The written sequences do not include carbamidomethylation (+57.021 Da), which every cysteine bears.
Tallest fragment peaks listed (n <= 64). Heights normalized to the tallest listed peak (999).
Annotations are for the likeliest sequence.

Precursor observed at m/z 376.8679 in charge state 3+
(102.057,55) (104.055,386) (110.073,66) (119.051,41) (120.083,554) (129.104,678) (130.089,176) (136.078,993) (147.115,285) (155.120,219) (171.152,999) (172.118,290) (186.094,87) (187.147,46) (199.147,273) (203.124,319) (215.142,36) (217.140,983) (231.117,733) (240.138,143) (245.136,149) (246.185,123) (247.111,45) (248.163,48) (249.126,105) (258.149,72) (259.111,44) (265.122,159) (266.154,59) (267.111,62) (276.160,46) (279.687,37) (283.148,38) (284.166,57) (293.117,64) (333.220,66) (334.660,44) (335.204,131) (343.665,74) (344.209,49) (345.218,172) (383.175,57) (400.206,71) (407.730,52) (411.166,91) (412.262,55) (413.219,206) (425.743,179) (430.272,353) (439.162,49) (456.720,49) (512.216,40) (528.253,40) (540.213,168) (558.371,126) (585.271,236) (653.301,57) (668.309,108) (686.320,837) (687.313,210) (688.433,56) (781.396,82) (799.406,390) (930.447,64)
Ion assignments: 147.115 -> y1, 276.160 -> y2, 413.219 -> y3, 528.253 -> y4, 585.271 -> y5, 686.320 -> y6, 343.665 -> y6^2, 799.406 -> y7, 400.206 -> y7^2, 930.447 -> y8, 199.147 -> b2, 129.104 -> y1-H2O, 130.089 -> y1-NH3, 258.149 -> y2-H2O, 668.309 -> y6-H2O, 334.660 -> y6-H2O^2, 781.396 -> y7-H2O, 456.720 -> y8-H2O^2, 171.152 -> a2, 411.166 -> internal TGDH, 439.162 -> internal GDHE, 102.057 -> imm. E, 104.055 -> imm. M, 110.073 -> imm. H
Putative peptide: VVMLTGDHEK [0.99]
Formula: C48H81N13O16S
Calculated mass: 1127.5645 Da
Measured neutral mass: 1127.582 Da
Order not fixed by the main ion series: none

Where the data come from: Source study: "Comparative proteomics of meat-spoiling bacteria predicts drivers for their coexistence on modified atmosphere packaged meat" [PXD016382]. Conditions of this sample: material: bacterial cells; medium: meat simulation medium; time: exponential growth phase. Protease for the digest: trypsin. Acquired on Q Exactive HF-X with HCD.